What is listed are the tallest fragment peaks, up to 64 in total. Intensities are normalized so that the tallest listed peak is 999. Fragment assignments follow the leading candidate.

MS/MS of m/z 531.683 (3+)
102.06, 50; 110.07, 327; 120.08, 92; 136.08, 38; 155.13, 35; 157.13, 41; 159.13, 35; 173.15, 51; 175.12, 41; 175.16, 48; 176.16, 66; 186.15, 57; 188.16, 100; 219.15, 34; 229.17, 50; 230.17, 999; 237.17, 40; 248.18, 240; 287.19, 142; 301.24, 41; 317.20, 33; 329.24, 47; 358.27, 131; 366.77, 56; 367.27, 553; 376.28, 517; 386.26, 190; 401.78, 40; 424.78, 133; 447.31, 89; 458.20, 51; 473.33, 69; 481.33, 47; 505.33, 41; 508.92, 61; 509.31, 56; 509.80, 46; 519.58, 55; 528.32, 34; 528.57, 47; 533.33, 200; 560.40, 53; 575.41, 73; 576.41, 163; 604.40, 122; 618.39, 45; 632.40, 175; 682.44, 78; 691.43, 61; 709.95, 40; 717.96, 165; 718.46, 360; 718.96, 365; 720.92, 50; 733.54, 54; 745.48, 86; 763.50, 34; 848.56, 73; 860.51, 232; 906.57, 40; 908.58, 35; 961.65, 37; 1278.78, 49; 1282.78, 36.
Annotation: 120.08 = F immonium, 230.17 = intact tag, 287.19 = b1, 358.27 = a2, 367.27 = y2 2+, 376.28 = y1, 386.26 = b2, 424.78 = y3 2+, 481.33 = y4 2+, 505.33 = a3, 533.33 = b3, 604.40 = y6 2+, 632.40 = b4, 745.48 = b5, 848.56 = y3, 860.51 = b6, 961.65 = y4
Interpretation: [+229.1629]-GVFVLN[+0.9840]K[+229.1629]K[+229.1629]
Posterior probability: 99%
Mods: a TMT 6/10/11-plex tag on the N-terminus, deamidation on N6, a TMT 6/10/11-plex tag on K7 and a TMT 6/10/11-plex tag on K8
Monoisotopic mass: 1592.0270 Da
Explained intensity: 51%
Cleavages seen: 7 of 7
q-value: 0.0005
Taxon: Bos taurus
Measured neutral mass: 1592.027 Da
Residues the ladder does not order: none

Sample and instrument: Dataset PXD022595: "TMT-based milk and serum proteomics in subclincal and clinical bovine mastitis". The biological material was derived from Bos taurus. The sample: material: serum. Peptides were produced with trypsin as the protease. Source instrument: Q Exactive.